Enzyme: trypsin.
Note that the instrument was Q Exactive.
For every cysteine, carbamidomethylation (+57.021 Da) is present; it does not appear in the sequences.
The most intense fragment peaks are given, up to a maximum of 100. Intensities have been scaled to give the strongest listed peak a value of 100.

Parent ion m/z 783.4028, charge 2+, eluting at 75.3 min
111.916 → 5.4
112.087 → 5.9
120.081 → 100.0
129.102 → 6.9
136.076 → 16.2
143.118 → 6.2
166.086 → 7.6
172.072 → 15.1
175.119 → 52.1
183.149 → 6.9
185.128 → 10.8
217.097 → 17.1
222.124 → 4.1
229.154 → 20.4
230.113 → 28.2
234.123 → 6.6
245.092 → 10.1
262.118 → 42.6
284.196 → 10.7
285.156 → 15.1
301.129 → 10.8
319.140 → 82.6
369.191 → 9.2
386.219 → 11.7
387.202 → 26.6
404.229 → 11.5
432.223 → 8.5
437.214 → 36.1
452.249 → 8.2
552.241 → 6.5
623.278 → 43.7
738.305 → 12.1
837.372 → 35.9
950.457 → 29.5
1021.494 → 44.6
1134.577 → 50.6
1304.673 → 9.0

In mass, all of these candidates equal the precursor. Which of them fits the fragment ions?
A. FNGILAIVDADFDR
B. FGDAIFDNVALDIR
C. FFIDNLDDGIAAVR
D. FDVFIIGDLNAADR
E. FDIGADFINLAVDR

Option A, FNGILAIVDADFDR. The counts of b and y ions that match are 13 for A, 1 for B, 1 for C, 3 for D and 1 for E.

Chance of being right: 99%
Matched peaks: 112.087 [immonium R-NH3], 120.081 [immonium F], 172.072 [int NG], 175.119 [y(1)], 185.128 [int LA], 234.123 [a(2)], 245.092 [b(2)-NH3], 262.118 [b(2)], 284.196 [int GIL], 285.156 [int NGI], 301.129 [b(3)-H2O], 319.140 [b(3)], 404.229 [a(4)], 432.223 [b(4)], 437.214 [y(3)], 552.241 [y(4)], 623.278 [y(5)], 738.305 [y(6)], 837.372 [y(7)], 950.457 [y(8)], 1021.494 [y(9)], 1134.577 [y(10)], 1304.673 [y(12)]